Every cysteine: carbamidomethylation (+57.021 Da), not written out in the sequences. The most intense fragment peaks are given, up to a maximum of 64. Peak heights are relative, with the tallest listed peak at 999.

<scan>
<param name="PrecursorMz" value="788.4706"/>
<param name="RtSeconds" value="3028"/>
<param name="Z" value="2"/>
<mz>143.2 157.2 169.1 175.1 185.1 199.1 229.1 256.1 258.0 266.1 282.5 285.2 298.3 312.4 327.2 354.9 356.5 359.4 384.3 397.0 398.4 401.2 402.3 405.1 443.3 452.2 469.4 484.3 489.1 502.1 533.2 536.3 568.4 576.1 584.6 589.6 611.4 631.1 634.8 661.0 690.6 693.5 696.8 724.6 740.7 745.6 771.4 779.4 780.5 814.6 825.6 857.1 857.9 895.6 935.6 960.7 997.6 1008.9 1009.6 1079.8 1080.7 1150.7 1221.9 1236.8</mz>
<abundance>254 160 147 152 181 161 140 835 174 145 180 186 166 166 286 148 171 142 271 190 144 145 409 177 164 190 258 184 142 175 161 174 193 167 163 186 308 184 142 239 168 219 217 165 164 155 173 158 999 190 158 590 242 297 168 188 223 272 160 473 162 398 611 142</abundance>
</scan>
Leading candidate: LAAVAAAIDHKLNIR
Match confidence: 0.99
Mods: none
Mass error: +0.6 ppm
Share of listed intensity explained: 47%
Cleavages seen: 10 of 14
Precursor neutral mass: 1574.927 Da
Residues whose order the peaks leave open: L1-A2, H10-L12, N13-I14
Peak labels: a2 or y1-18 at 157.2 | y1 at 175.1 | b2 at 185.1 | b3 at 256.1 | a4 at 327.2 | y3-18 at 384.3 | a5 at 398.4 | y3 at 402.3 | a6 at 469.4 | b7 at 568.4 | y10^2 at 576.1 | y11^2 at 611.4 | y12^2 at 661.0 | prec-18^2 at 779.4 | y6 at 780.5 | y7 at 895.6 | y8 at 1008.9 | y9 at 1079.8 | y9 iso1 at 1080.7 | y10 at 1150.7 | y11 at 1221.9

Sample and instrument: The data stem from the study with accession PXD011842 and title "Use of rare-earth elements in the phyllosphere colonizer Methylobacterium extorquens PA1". The biological source of the sample is Methylorubrum extorquens PA1. Experimental condition: strain: PA1; material: bacterial cells. Protease used: trypsin. Spectra from Orbitrap Fusion, fragmentation method HCD. MS2 resolution: low (0.5 m/z tolerance).